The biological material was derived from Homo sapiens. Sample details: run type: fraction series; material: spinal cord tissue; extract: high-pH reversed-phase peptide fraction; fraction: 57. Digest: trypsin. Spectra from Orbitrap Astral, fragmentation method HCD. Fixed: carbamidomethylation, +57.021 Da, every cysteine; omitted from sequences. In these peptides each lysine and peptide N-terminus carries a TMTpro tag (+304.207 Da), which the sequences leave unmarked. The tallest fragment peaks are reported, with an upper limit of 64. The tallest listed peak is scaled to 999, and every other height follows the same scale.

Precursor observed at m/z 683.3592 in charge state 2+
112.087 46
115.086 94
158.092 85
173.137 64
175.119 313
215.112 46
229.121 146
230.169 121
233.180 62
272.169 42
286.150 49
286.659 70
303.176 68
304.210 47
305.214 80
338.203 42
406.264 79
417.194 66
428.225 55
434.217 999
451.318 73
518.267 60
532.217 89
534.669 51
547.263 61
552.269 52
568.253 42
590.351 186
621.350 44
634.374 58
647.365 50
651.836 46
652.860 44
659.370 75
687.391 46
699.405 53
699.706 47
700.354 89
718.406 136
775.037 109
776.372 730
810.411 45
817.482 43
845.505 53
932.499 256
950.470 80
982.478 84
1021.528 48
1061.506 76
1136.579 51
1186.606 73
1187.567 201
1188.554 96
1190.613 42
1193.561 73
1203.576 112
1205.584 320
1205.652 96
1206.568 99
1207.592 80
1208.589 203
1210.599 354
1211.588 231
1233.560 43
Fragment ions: 175.119 (y(1) +R), 303.176 (y(3) +GA), 434.217 (y(4) +M), 776.372 (y(8)), 590.351 (b(3) +GLD), 647.365 (b(4) +G), 718.406 (b(5) +A), 817.482 (b(6) +V), 932.499 (b(7) +D), 158.092 (y(1)-NH3), 286.150 (y(3)-NH3), 417.194 (y(4)-NH3), 532.217 (y(5)-NH3), 112.087 (R-NH3 immonium), 305.214 (cleaved tag)
Top candidate: GLDGAVDMGAR (secure)
PTMs: only the fixed ones
Molecular formula: C50[13C]7H97N15[15N]2O19S
Calculated mass: 1364.7043 Da
Error: -0.3 ppm
Bonds covered: 7 of 10
Protein match: Aldehyde dehydrogenase family 16 member A1 (ALDH16A1, Q8IZ83)
Taxon: Homo sapiens
Neutral mass: 1364.704 Da